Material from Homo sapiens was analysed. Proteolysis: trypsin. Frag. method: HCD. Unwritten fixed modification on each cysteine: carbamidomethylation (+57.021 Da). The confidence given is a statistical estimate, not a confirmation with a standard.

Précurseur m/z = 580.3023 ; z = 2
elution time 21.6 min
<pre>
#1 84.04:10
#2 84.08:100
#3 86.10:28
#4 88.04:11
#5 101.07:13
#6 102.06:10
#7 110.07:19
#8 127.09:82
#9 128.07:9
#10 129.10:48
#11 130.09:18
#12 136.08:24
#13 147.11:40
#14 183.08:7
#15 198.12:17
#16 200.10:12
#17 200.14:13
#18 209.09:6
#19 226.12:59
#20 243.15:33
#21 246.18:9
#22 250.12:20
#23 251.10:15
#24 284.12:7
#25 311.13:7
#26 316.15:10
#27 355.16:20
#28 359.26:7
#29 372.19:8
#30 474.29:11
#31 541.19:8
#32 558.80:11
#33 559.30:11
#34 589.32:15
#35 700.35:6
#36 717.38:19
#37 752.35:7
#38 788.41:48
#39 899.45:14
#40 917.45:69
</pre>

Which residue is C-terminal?
Lysine, K.

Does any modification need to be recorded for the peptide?
Yes, as follows: carbamylation on the N-terminus.

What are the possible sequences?
[Carbamyl]-AKEAQDDLVK [99%]

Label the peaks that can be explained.
| m/z | ion |
|---|---|
| 84.04 | imm(E-H2O) |
| 84.08 | imm(K-NH3) |
| 86.10 | imm(L/I) |
| 88.04 | imm(D) |
| 101.07 | imm(Q) |
| 102.06 | imm(E) |
| 129.10 | y1-H2O |
| 130.09 | y1-NH3 |
| 147.11 | y1 |
| 200.10 | int(AQ) |
| 226.12 | b2-NH3 |
| 243.15 | b2 |
| 246.18 | y2 |
| 355.16 | b3-NH3 |
| 359.26 | y3 |
| 372.19 | b3 |
| 474.29 | y4 |
| 589.32 | y5 |
| 700.35 | y6-NH3 |
| 717.38 | y6 |
| 788.41 | y7 |
| 899.45 | y8-H2O |
| 917.45 | y8 |

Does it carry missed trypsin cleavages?
1; cleavage was missed after K2.

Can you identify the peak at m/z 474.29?
m/z: 474.29 | Ion: y4 | Description: the last 4 residues (DLVK), charge 1+

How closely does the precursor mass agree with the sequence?
The calculated value is m/z 580.3013, and the resulting error is +1.7 ppm.